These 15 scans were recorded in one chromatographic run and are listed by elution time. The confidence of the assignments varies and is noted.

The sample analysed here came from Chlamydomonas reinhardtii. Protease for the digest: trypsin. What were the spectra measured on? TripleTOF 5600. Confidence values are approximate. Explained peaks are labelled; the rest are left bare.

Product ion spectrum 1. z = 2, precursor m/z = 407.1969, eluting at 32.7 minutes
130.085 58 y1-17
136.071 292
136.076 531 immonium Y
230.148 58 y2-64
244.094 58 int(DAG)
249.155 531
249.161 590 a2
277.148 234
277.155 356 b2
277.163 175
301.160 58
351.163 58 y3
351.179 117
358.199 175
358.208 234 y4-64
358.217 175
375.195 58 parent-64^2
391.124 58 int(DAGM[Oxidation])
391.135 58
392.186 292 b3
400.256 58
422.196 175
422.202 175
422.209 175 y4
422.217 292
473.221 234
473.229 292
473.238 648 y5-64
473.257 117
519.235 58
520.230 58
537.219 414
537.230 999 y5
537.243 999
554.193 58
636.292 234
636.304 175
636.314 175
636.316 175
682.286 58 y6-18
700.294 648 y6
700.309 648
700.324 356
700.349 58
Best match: IYDAGM[Oxidation]K
Confidence: 95%
Competing matches: -
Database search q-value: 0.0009

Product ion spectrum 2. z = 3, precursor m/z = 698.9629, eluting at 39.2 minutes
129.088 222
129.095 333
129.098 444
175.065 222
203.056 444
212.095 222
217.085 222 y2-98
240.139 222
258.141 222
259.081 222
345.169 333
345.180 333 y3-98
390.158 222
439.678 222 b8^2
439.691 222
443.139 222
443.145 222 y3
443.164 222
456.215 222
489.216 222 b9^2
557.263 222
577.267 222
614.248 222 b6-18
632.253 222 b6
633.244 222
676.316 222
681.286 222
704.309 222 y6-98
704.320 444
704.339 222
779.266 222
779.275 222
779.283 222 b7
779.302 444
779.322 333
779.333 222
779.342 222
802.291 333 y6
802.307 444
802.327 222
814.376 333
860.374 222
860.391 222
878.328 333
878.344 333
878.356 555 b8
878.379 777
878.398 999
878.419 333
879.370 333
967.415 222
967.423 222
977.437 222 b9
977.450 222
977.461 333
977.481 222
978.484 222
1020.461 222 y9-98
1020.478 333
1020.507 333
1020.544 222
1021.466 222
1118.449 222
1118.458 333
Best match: DSADKDM[Oxidation]VVSTQTEEKS[Phospho]E
Confidence: 85%
Competing matches: something unlisted (15%)

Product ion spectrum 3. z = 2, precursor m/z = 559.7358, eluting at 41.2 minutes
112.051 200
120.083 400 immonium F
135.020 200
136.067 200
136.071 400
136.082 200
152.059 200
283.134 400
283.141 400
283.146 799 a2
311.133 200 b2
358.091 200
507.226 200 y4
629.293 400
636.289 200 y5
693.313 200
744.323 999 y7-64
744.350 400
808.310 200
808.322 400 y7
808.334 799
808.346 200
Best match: YFDGEGQM[Oxidation]R
Confidence: 90%
Competing matches: -
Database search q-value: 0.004

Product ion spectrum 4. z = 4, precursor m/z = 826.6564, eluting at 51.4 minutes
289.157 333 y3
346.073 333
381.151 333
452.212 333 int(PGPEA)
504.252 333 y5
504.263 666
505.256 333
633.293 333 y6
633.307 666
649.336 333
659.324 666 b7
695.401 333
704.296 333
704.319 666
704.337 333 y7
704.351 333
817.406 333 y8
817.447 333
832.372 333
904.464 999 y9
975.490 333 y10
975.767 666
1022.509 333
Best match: RSSGVGDRRPSQEGLPGPEAS[Phospho]QASLAESQGGR
Confidence: 25%
Competing matches: RSSGVGDRRPS[Phospho]QEGLPGPEASQASLAESQGGR (20%); RS[Phospho]SGVGDRRPSQEGLPGPEASQASLAESQGGR (20%); RSS[Phospho]GVGDRRPSQEGLPGPEASQASLAESQGGR (20%)
Localization is not certain.

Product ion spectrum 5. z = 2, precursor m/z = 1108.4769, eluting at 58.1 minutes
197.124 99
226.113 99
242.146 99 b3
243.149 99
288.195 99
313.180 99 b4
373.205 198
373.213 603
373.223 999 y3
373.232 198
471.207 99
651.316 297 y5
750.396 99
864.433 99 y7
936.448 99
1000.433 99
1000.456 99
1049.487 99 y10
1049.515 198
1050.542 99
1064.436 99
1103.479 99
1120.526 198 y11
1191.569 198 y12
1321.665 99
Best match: GLAAADS[Phospho]DDEAAGGANVYDPTR
Confidence: 90%
Competing matches: -
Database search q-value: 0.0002

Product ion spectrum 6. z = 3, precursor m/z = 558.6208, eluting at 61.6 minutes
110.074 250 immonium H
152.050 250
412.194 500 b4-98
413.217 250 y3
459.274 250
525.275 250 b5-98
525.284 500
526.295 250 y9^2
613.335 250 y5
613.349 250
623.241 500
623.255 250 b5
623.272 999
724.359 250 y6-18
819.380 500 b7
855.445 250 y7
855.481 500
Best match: RAS[Phospho]DIPVLETVKEH
Confidence: 90%
Competing matches: -
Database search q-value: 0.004

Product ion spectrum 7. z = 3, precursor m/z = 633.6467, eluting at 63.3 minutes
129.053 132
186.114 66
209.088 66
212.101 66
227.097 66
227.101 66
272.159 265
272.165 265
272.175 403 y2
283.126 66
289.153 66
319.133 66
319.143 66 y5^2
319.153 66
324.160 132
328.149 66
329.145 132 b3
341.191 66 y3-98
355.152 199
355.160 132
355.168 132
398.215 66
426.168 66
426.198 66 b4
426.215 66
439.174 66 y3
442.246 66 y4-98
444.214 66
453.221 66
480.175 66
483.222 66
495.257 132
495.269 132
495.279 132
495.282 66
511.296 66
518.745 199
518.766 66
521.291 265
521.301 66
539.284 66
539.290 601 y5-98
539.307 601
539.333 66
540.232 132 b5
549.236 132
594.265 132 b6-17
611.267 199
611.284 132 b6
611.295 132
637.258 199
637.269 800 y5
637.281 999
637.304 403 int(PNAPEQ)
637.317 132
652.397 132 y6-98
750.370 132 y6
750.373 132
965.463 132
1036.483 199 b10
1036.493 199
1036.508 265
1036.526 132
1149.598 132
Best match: VNDPNAPEQALIPTS[Phospho]PR
Confidence: 98%
Competing matches: -
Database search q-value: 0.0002

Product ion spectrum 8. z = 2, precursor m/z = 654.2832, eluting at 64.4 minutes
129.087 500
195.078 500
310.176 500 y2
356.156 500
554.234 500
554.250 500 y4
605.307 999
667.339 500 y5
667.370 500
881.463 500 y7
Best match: SS[Phospho]GDTLLDEYK
Confidence: 50%
Competing matches: S[Phospho]SGDTLLDEYK (40%)
Localization is not certain.

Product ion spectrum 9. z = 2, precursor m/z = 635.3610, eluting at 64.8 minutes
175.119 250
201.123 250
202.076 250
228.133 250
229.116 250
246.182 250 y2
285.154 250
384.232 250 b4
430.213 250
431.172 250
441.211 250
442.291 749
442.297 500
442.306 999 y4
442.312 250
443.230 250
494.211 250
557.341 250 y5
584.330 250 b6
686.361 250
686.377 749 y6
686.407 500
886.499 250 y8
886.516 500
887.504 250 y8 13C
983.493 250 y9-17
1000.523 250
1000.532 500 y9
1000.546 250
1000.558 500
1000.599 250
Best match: VGLNSIEDPVVK
Confidence: 90%
Competing matches: -
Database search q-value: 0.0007

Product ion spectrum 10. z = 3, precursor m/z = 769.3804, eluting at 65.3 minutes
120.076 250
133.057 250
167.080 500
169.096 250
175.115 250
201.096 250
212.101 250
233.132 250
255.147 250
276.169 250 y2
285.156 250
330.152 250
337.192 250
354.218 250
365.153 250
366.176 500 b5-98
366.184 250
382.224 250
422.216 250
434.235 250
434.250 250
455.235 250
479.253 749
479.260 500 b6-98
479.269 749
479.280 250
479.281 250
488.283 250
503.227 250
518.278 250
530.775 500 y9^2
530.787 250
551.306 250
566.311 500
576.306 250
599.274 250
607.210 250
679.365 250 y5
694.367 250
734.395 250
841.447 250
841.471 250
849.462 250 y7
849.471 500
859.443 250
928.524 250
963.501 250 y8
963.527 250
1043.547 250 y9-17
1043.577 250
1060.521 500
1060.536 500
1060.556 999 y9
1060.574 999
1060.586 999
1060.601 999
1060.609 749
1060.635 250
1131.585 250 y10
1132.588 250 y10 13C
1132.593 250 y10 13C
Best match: AGS[Phospho]PAITGGPASQAPNGLQFQTR
Confidence: 85%
Competing matches: something unlisted (15%)
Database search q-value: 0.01

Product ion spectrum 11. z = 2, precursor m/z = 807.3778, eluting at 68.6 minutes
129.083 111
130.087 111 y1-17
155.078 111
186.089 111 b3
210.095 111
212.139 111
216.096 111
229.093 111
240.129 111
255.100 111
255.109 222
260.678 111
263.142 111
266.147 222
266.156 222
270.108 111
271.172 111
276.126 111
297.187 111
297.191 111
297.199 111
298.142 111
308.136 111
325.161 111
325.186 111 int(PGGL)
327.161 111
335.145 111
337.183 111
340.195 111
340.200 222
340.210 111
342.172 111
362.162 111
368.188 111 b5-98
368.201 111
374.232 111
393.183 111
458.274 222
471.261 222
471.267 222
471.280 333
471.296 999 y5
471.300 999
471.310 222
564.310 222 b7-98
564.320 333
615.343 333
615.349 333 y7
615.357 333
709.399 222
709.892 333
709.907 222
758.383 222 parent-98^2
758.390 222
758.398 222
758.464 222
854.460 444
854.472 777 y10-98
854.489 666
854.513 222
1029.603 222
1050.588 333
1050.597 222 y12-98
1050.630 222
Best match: GAGLS[Phospho]PVGS[Phospho]IGSPGGLK
Confidence: 85%
Competing matches: something unlisted (15%)
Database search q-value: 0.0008

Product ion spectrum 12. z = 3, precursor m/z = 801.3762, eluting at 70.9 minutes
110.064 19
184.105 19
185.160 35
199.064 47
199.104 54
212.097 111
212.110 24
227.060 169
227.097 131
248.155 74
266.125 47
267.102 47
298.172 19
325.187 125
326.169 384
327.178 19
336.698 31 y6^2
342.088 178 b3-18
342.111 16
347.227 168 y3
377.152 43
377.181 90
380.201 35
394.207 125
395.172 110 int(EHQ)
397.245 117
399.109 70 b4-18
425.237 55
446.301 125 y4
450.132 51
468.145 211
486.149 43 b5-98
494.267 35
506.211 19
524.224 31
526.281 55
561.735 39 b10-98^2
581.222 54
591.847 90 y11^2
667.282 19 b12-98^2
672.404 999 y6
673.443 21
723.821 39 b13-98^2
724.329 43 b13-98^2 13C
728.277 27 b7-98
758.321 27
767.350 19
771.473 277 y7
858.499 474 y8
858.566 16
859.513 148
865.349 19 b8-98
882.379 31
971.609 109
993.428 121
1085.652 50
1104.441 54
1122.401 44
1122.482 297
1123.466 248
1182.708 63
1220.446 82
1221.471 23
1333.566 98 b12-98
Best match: [Acetyl]-SDDGS[Phospho]IEHQEPNLSVPEVVTK
Confidence: 65%
Competing matches: [Acetyl]-S[Phospho]DDGSIEHQEPNLSVPEVVTK (25%)
Localization is not certain.

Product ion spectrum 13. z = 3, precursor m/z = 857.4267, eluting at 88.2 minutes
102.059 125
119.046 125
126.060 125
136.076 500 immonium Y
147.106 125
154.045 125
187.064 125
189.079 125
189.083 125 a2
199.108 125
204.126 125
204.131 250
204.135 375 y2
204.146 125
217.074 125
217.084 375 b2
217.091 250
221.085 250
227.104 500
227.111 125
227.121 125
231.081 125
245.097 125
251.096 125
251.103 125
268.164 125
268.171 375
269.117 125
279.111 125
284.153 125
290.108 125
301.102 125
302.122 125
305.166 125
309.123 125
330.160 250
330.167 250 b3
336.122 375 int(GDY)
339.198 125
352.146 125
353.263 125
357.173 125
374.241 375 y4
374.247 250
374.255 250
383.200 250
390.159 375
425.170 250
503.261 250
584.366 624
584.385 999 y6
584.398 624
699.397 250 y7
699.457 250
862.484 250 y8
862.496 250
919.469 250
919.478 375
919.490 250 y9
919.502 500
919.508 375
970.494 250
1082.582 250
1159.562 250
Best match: SEIPEYLNGELAGDYGYDPLGLGK
Confidence: 90%
Competing matches: -
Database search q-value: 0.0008

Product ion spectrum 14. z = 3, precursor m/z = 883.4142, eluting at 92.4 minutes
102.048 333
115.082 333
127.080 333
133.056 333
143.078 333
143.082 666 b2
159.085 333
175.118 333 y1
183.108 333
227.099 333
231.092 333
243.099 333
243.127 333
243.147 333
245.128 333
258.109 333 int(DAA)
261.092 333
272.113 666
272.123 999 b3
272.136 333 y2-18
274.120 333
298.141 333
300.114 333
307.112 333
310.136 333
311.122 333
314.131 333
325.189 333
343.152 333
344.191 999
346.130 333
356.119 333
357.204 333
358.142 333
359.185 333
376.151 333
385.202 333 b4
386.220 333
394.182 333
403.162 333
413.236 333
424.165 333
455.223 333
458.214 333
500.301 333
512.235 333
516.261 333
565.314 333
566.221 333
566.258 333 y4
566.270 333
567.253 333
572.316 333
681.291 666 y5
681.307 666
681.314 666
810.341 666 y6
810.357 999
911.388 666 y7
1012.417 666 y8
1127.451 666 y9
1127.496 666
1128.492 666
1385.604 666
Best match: AAEIMEYTELLDAADTTEDEFDR
Confidence: 90%
Competing matches: -
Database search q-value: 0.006

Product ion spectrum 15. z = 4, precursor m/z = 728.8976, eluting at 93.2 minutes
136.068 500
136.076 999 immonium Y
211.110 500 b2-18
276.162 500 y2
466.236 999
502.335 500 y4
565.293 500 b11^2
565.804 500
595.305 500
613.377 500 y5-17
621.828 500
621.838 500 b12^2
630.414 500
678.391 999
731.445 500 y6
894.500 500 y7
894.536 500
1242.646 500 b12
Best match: [Acetyl]-SVASAHQHAVVLILDYGSQYTQLITR
Confidence: 60%
Competing matches: something unlisted (40%)